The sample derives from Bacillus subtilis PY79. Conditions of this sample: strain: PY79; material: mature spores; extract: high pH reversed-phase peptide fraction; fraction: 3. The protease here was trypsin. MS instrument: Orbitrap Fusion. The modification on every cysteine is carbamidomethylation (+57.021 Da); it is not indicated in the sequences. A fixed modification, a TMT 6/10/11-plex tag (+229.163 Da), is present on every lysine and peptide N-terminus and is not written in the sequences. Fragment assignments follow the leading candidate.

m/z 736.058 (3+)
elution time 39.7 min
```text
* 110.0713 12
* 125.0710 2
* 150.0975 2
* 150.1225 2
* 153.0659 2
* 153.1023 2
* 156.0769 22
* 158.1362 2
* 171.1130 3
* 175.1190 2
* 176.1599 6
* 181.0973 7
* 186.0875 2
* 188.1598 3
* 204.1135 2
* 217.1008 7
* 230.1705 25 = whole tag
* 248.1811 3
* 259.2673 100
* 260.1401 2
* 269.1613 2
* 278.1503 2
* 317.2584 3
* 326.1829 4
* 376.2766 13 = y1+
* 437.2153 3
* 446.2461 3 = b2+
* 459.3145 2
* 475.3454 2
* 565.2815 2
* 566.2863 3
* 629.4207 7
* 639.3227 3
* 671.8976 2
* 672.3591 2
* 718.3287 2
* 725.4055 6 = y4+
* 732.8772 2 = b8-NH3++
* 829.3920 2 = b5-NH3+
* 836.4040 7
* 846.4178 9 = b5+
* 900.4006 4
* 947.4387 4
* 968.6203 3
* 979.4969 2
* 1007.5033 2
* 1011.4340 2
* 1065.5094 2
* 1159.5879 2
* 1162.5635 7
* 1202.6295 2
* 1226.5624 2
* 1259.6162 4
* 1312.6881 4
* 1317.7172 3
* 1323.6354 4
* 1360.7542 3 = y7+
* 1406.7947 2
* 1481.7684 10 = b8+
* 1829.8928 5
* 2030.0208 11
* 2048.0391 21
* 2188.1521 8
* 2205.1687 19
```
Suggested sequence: TDREDKYDFSDK
Estimated confidence: fairly confident, 90%
Runners-up: nothing close
Mods: only the fixed ones
Chemical formula: C88[13C]12H155N20[15N]3O32
Calculated monoisotopic mass: 2205.1522 Da
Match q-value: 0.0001
Protein: L-cystine-binding protein TcyA (tcyA, P42199)
Position in protein: 116-127
Observed mass: 2205.152 Da
Residues whose order the peaks leave open: T1-D2, R3-D5, K6-D8, F9-D11